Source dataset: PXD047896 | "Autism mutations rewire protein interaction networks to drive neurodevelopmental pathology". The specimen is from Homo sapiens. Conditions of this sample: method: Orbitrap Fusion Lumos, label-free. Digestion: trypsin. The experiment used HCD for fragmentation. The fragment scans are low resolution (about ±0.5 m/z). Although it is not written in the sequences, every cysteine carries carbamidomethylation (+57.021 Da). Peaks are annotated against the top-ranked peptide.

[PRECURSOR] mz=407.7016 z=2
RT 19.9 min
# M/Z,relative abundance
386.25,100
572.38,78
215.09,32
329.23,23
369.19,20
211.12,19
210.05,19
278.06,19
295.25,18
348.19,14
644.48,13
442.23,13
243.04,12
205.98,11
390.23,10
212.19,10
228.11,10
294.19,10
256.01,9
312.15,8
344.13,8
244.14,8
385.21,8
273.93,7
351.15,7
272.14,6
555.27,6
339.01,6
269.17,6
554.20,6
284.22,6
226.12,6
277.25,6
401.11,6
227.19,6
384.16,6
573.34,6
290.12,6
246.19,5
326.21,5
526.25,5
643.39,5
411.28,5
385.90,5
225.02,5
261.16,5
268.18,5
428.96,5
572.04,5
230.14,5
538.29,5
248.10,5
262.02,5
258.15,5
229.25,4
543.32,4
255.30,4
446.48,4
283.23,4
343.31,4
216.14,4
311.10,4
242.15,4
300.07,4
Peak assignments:
y3+ 329.23
y4+ 386.25
y5+ 572.38
y6+ 643.39
b4+ 243.04
y3-NH3+ 312.15
y4-NH3+ 369.19
b5-H2O+ 411.28
y2-NH3+ or a4+ 215.09
y5+ isotope 573.34
Best candidate: GGGAWGPGR, 99%
Modified residues: none
Molecular formula: C35H51N13O10
Calculated monoisotopic mass: 813.3882 Da
Mass error: +0.6 ppm
Explained intensity: 42%
Bond coverage: 4 of 8
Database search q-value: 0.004
Source protein: Protein FAM117A (FAM117A, Q9C073)
Protein positions: 10-18
Measured neutral mass: 813.389 Da
Residues whose order the peaks leave open: P7-R9